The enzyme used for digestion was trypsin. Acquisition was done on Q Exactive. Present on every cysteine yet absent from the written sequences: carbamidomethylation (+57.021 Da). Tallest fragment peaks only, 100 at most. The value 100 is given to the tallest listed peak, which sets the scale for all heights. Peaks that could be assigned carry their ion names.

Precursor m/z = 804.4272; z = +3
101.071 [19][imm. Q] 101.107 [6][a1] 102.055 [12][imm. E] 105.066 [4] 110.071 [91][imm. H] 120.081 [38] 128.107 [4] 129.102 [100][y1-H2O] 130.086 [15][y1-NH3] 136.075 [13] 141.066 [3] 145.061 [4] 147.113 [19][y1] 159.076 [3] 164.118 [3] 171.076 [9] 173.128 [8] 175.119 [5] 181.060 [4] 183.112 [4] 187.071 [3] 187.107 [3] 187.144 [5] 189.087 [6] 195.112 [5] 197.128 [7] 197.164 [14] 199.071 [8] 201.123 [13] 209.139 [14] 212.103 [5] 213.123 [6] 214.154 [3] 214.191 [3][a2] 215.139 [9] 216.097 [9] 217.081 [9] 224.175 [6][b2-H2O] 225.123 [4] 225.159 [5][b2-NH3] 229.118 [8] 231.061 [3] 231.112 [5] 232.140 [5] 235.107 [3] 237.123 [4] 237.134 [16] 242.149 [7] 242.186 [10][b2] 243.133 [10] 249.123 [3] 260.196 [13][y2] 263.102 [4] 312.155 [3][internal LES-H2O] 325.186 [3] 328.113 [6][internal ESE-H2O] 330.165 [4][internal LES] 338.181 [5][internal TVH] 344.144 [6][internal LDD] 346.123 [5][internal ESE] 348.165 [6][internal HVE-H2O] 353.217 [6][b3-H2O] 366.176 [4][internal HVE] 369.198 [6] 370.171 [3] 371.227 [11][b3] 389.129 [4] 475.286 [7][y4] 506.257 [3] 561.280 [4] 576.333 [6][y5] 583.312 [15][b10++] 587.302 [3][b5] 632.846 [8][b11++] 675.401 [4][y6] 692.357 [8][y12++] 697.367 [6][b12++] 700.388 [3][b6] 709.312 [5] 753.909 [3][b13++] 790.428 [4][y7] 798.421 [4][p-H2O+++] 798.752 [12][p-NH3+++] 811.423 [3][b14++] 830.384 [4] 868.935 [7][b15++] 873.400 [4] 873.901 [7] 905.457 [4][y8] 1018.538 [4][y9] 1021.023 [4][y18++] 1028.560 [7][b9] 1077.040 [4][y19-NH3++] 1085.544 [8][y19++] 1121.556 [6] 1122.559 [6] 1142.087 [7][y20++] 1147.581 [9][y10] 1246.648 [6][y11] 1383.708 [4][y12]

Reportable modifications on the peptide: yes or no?
No, none to report.

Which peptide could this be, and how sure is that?
KLESELQTVHVELDDVTSQLK
Reliability: confident, 99%